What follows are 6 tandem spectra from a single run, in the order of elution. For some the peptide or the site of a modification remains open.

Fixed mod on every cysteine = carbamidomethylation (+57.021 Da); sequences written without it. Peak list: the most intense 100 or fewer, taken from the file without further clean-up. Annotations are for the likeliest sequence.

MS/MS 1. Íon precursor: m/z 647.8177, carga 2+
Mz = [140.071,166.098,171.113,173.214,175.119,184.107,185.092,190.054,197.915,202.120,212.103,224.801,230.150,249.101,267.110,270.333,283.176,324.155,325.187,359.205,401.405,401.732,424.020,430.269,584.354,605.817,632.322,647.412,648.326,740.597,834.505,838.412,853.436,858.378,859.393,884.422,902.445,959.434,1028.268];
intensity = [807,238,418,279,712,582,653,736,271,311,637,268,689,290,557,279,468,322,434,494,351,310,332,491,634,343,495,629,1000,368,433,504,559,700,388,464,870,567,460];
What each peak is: none
Candidate sequences: unidentified
Measured neutral mass: 1293.621 Da

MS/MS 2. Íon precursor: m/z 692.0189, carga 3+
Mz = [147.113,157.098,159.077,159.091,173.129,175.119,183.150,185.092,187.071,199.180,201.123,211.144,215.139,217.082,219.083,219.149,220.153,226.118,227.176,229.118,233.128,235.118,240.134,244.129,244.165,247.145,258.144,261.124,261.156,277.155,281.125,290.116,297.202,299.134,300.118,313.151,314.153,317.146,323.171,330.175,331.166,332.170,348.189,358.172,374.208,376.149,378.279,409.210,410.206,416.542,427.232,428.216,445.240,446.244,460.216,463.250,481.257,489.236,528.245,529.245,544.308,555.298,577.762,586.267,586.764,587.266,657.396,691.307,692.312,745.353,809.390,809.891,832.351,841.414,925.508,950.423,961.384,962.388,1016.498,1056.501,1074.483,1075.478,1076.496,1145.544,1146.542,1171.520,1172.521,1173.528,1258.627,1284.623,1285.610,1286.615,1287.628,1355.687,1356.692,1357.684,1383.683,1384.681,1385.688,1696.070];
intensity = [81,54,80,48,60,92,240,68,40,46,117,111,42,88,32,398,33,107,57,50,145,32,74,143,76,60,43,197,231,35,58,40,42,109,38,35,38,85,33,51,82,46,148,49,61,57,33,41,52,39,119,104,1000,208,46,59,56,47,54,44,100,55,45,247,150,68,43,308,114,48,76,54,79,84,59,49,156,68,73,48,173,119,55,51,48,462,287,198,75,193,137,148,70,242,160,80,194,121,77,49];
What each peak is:
y1+: 147.113
y2+: 261.156
y3+: 348.189
y4+: 445.240
y5+: 544.308
y6+: 657.396
y14++: 809.390
b2+: 247.145
y2-NH3+: 244.129
y3-H2O+: 330.175
y4-H2O+: 427.232
y4-NH3+: 428.216
b11-H2O+: 1284.623
b11-NH3+: 1285.610
a2+: 219.149
internal PSN-H2O: 281.125
internal PSN: 299.134
a2+ isotope: 220.153
y4+ isotope: 446.244
y14++ isotope: 809.891
b11-NH3+ isotope: 1286.615
b11-NH3+ 2nd isotope: 1287.628
Candidate sequences:
  VFPLETRDESQDLVPSNK (90%)
Mass error: -1.4 ppm
Protein's organism: Madurella mycetomatis
Measured neutral mass: 2073.035 Da

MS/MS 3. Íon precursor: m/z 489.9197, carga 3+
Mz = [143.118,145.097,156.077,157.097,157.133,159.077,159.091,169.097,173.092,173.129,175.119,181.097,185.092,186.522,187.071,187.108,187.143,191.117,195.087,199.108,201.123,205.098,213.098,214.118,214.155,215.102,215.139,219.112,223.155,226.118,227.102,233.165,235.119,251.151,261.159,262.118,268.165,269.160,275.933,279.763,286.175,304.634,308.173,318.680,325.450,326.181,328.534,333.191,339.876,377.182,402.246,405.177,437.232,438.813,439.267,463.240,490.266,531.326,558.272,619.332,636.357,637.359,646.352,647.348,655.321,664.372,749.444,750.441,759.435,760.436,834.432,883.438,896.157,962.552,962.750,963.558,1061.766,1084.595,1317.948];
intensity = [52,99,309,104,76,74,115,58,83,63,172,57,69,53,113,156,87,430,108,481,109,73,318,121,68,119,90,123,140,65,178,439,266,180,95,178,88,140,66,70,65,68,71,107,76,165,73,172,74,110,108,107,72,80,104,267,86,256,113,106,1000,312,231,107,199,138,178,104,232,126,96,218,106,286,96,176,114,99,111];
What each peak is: none
Candidate sequences: none found
Measured neutral mass: 1466.737 Da

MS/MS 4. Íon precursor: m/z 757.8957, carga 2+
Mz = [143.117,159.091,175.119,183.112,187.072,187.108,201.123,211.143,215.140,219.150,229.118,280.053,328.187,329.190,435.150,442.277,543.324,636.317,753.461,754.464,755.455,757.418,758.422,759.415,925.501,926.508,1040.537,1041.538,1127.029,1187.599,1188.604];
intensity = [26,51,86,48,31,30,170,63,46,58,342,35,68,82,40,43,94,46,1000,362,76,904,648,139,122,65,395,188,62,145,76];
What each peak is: none
Candidate sequences: unassigned
Measured neutral mass: 1513.777 Da

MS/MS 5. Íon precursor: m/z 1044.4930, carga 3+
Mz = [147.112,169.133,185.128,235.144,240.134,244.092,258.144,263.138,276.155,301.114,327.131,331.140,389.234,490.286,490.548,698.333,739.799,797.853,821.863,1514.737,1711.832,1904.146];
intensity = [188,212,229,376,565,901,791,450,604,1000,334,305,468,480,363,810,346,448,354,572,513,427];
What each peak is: none
Candidate sequences: unassigned
Measured neutral mass: 3130.457 Da

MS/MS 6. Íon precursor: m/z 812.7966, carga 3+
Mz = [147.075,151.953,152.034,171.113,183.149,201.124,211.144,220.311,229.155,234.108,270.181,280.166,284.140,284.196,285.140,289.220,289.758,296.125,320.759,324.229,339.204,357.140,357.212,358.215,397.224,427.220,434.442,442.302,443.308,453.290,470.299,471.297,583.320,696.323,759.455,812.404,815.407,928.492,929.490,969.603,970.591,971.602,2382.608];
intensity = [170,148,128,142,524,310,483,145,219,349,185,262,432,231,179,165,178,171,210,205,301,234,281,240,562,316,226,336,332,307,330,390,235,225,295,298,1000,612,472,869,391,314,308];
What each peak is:
y7+: 759.455
y9+: 969.603
b7+: 815.407
b8+: 928.492
internal LPL: 324.229
internal PSEL: 427.220
b8+ isotope: 929.490
Candidate sequences:
  TRFPPSELPLSELPLLISGELK (60%)
  none of these (40%)
Measured neutral mass: 2435.368 Da

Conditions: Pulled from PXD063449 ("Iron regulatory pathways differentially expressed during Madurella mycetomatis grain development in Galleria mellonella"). Species: Madurella mycetomatis. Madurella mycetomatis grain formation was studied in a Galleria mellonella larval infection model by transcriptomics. Recorded for this sample: strain: MM55; material: mycelia; treatment: iron limitation; time: 7 days; medium: iron-deplete yeast nitrogen base with glucose and glutamine, pH 6.5; extract: SDS lysate, FASP tryptic digest. Digested with trypsin. Spectra were acquired by HCD fragmentation; the instrument was Q Exactive.